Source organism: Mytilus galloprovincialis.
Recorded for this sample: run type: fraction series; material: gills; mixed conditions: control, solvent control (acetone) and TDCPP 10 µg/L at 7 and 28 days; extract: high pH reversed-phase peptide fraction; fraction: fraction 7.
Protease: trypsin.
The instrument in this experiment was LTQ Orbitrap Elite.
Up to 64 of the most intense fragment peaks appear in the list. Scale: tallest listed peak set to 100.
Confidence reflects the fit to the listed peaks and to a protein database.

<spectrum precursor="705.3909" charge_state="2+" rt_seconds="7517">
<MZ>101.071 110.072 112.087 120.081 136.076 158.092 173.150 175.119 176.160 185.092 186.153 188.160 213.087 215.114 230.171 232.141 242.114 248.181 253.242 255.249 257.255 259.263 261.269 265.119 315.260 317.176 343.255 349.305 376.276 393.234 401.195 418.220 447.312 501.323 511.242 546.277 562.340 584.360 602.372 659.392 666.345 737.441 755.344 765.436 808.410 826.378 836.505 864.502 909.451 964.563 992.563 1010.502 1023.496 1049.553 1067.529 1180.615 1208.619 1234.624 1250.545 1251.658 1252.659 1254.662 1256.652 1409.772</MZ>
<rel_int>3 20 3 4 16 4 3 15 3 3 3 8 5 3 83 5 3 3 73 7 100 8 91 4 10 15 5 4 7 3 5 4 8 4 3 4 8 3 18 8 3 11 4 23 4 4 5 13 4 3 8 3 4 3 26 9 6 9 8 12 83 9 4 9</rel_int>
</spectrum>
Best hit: [TMT6plex]-IGTTYVQWGR
Assignment confidence: 99%
Mods: a TMT 6/10/11-plex tag on the N-terminus | Monoisotopic mass: 1408.7666 Da | Error: +0.5 ppm | Share of listed intensity explained: 35% | Bonds covered: 9 of 9 | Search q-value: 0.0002 | Organism: Mytilus galloprovincialis | Precursor neutral mass: 1408.767 Da
Assignments: 101.071 [Q immonium], 112.087 [R-NH3 immonium], 136.076 [Y immonium], 158.092 [y1-NH3], 175.119 [y1], 215.114 [y2-NH3], 230.171 [intact tag], 232.141 [y2], 315.260 [a1], 343.255 [b1], 401.195 [y3-NH3], 418.220 [y3], 501.323 [b3], 546.277 [y4], 584.360 [b4-H2O], 602.372 [b4], 737.441 [a5], 765.436 [b5], 808.410 [y6], 836.505 [a6], 864.502 [b6], 909.451 [y7], 964.563 [a7], 992.563 [b7], 1010.502 [y8], 1067.529 [y9], 1409.772 [precursor]